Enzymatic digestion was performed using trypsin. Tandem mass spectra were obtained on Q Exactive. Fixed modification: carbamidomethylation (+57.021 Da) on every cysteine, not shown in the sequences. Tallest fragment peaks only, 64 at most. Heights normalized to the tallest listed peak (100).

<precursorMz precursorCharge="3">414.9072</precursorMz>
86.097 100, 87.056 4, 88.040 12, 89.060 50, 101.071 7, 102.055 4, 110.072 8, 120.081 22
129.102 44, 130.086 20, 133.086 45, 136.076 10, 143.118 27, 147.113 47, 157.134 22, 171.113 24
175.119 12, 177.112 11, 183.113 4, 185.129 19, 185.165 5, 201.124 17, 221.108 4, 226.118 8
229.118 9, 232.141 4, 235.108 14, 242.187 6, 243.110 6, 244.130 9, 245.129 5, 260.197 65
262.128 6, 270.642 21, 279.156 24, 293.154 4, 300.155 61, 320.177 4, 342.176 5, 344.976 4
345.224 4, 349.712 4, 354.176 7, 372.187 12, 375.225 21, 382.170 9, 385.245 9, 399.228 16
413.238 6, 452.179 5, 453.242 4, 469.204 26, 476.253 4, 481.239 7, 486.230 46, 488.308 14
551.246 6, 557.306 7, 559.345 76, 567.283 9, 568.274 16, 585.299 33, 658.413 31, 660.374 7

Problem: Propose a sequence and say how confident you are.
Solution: DKQNVVALDIK
Confidence: 99%

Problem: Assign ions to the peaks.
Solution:
86.097	immonium L/I
87.056	immonium N
88.040	a1
101.071	immonium Q
129.102	y1-H2O
130.086	y1-NH3
143.118	internal VA-CO
147.113	y1
157.134	internal AL-CO
171.113	internal VA
185.129	internal AL
201.124	internal LD-CO
226.118	b2-H2O
229.118	internal LD
235.108	b4-NH3++
242.187	y2-H2O
243.110	internal QN
244.130	b2
260.197	y2
293.154	b5++
300.155	internal ALD
342.176	internal QNV
354.176	b3-H2O
372.187	b3
375.225	y3
413.238	internal ALDI
469.204	b4-NH3
486.230	b4
488.308	y4
557.306	a5
559.345	y5
567.283	b5-H2O
568.274	b5-NH3
585.299	b5
658.413	y6

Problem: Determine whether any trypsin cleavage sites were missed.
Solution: Missed after K2; count 1.

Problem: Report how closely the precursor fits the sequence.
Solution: The calculated value is m/z 414.9066, and the resulting error is +1.5 ppm.

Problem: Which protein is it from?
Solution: Myxobacterial hemagglutinin (mbhA, P07386), residues 29 to 39 (other genes whose proteins hold it: 1).

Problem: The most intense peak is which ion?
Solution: The m/z 86.097 peak is immonium L/I, meaning the immonium ion of leucine or isoleucine.